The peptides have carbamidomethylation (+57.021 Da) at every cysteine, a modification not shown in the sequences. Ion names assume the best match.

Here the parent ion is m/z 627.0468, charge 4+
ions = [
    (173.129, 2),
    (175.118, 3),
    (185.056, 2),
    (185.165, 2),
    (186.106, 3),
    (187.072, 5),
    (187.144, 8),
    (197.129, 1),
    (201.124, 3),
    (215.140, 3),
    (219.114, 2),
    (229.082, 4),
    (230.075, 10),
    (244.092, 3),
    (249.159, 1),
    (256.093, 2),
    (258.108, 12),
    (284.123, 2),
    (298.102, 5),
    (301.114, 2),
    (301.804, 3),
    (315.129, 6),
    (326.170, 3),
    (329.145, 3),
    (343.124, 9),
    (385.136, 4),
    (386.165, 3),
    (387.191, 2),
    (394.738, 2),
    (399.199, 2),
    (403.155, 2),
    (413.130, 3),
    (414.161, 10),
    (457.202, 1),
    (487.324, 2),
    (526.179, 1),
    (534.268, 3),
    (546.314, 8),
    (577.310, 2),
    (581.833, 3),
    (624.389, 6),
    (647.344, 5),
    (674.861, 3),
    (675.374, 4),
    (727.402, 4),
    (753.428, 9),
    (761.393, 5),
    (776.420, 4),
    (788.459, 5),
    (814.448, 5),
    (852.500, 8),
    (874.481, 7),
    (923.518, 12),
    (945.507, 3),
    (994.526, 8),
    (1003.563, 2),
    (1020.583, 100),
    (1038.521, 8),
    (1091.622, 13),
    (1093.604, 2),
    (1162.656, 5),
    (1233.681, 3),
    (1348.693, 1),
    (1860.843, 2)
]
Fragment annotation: 487.324 y4 | 624.389 y5 +H | 753.428 y6 +E | 852.500 y7 +V | 1020.583 y9 +PA | 1091.622 y10 +A | 546.314 y10++ | 1162.656 y11 +A | 581.833 y11++ | 674.861 y13++ +DA | 229.082 b2 +(ac)-AD | 343.124 b3 +N | 414.161 b4 +A | 1003.563 y9-NH3 | 526.179 b5-NH3 | 315.129 a3 | 386.165 a4 | 187.072 int(AD) | 230.075 int(DN) | 244.092 int(EN) | 258.108 int(ADA) | 301.114 int(DNA) | 329.145 int(ADAA) | 534.268 int(PAVEH)
Suggested sequence: (ac)-ADNAENGNNSGADAAAPAVEHLNIK, probability 99%
Chemical formula: C102H161N33O41
Theoretical neutral mass: 2504.1528 Da
Matched intensity: 62%
Bond coverage: 11 of 24
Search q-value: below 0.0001
Taxon: Sordaria macrospora
Measured neutral mass: 2504.158 Da

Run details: The sample analysed here came from Sordaria macrospora. Recorded for this sample: strain: R19027 (wild type); genotype: wild type; genome: PRJNA391581; material: mycelium; time: 7 days; medium: BMM liquid medium; method: trypsin digestion, pH 8. Proteins were subjected to digestion with trypsin.